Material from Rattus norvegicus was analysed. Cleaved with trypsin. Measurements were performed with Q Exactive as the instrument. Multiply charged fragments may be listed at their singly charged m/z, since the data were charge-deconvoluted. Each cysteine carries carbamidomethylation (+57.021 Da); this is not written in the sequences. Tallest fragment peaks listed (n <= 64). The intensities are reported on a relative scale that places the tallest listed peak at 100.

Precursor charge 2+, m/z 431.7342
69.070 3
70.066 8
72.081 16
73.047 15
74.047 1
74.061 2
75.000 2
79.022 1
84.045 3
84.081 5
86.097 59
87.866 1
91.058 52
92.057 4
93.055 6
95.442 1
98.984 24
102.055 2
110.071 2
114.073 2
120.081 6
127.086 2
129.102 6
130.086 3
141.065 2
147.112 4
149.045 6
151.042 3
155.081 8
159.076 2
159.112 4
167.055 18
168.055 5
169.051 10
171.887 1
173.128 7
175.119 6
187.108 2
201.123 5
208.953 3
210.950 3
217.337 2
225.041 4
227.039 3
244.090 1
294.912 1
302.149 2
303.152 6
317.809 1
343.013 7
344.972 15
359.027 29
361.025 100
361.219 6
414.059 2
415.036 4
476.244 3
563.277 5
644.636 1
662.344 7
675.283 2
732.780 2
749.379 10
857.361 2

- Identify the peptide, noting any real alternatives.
  ISVSDSVR [99%]

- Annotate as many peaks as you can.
  72.081 Imm-V, 86.097 Imm-L/I, 173.128 a2, 175.119 y1, 201.123 b2, 361.219 y3, 476.244 y4, 563.277 y5, 662.344 y6, 749.379 y7

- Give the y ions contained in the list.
  y1, y3, y4, y5, y6 and y7.

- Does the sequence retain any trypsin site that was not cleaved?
  No, none.